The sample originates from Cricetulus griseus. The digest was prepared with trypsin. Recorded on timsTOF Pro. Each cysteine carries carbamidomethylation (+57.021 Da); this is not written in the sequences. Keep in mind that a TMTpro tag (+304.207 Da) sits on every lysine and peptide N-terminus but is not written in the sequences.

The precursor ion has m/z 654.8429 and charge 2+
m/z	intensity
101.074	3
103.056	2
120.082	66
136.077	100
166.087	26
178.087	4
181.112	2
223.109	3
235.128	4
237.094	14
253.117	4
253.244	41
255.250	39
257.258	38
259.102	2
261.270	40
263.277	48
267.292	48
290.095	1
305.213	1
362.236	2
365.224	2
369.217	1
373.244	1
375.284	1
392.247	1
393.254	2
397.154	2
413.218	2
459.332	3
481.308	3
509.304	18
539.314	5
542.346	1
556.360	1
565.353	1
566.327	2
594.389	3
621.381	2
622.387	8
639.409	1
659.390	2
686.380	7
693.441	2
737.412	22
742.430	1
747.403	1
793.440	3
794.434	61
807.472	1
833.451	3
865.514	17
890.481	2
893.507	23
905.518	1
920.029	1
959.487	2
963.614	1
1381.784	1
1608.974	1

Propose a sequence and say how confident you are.
GFLDGVYSF, 99%

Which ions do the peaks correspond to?
  166.087 y1
  253.117 y2
  362.236 b1
  509.304 b2
  622.387 b3
  737.412 b4
  794.434 b5
  893.507 b6
  481.308 a2
  594.389 a3
  865.514 a6
  120.082 imm F
  136.077 imm Y
  305.213 tag ion

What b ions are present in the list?
b1, b2, b3, b4, b5 and b6.

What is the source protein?
Filamin, beta (Flnb, G3HFM4), residues 505 to 513 (other genes whose proteins hold it: 1).

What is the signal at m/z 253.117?
m/z 253.117 is identified as y2, representing the last 2 residues (SF), charge 1+.

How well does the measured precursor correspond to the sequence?
Computed m/z 654.8434, giving -0.8 ppm error.